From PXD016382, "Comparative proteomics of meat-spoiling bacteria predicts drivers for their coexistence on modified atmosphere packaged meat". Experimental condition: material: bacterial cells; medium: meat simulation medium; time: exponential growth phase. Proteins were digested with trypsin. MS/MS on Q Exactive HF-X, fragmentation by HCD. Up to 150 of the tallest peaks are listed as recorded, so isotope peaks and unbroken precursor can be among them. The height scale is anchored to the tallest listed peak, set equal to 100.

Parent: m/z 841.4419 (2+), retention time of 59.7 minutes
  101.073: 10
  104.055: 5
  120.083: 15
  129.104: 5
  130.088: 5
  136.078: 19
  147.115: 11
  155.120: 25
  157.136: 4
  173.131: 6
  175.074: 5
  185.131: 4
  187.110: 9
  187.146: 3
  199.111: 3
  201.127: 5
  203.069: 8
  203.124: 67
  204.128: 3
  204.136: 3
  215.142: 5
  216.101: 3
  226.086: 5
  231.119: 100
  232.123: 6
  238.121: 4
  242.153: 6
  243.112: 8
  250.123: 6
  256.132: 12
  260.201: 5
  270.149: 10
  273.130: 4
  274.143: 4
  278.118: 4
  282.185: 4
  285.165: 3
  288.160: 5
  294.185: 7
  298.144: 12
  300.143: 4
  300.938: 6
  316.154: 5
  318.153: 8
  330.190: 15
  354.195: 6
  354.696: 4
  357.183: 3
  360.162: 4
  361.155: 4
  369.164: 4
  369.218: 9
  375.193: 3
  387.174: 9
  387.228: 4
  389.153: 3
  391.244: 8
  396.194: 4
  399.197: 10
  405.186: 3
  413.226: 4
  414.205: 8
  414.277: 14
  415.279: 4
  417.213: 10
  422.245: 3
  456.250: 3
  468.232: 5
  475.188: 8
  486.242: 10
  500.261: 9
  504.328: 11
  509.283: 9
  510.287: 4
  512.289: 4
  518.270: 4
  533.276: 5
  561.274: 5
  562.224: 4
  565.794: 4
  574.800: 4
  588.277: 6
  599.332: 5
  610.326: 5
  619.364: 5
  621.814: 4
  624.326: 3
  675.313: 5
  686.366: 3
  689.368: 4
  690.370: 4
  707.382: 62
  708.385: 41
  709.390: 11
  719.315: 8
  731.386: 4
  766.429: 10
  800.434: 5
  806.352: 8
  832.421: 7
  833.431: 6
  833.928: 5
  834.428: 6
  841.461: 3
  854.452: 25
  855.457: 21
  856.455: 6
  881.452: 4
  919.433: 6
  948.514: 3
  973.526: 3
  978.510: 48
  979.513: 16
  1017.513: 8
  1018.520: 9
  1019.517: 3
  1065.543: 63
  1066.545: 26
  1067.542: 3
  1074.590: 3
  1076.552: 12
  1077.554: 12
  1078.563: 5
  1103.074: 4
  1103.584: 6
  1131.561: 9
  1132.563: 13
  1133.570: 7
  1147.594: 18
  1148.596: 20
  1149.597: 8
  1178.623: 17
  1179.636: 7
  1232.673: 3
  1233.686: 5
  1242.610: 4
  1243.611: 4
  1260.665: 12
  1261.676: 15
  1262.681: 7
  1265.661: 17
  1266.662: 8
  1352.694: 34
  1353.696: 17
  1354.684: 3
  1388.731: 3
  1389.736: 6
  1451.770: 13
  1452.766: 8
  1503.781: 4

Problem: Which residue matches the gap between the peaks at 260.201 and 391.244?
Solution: With a residue mass of 131.040, methionine (M) matches the gap of 131.043.

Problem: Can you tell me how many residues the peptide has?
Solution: Residue count: 15.

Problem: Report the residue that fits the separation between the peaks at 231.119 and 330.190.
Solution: The spacing comes out at 99.071. That corresponds to valine (V), residue mass 99.068.

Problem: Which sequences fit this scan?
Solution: VMVSSISPDFDLMIK [0.99]

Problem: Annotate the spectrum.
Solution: 104.055 -> M immonium; 120.083 -> F immonium; 129.104 -> y(1)-H2O; 130.088 -> y(1)-NH3; 147.115 -> y(1); 173.131 -> int. SI-CO; 175.074 -> int. SS; 187.110 -> int. VS; 201.127 -> int. SI; 203.124 -> a(2); 204.128 -> a(2) 13C; 231.119 -> b(2); 232.123 -> b(2) 13C; 256.132 -> int. VSS-H2O; 260.201 -> y(2); 270.149 -> int. SSI-H2O; 274.143 -> int. VSS; 288.160 -> int. SSI; 300.143 -> int. MVS-H2O; 318.153 -> int. MVS; 330.190 -> b(3); 360.162 -> int. PDF; 375.193 -> int. SSIS; 387.228 -> int. VSSI; 391.244 -> y(3); 405.186 -> int. MVSS; 475.188 -> int. PDFD; 486.242 -> b(5)-H2O; 504.328 -> y(4); 533.276 -> y(9)^2; 588.277 -> int. PDFDL; 599.332 -> b(6)-H2O; 624.326 -> y(11)-H2O^2; 686.366 -> b(7)-H2O; 719.315 -> int. PDFDLM; 766.429 -> y(6); 881.452 -> y(7); 978.510 -> y(8); 979.513 -> y(8) 13C; 1065.543 -> y(9); 1066.545 -> y(9) 13C; 1067.542 -> y(9) 13C2; 1178.623 -> y(10); 1179.636 -> y(10) 13C; 1265.661 -> y(11); 1266.662 -> y(11) 13C; 1352.694 -> y(12); 1353.696 -> y(12) 13C; 1451.770 -> y(13); 1452.766 -> y(13) 13C

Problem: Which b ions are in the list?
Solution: b2 and b3.

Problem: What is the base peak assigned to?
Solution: m/z 231.119, ion b(2), the first 2 residues (VM), charge 1+.

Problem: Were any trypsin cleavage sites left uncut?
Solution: No site was missed.

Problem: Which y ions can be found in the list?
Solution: y1, y2, y3, y4, y6, y7, y8, y9, y10, y11, y12 and y13.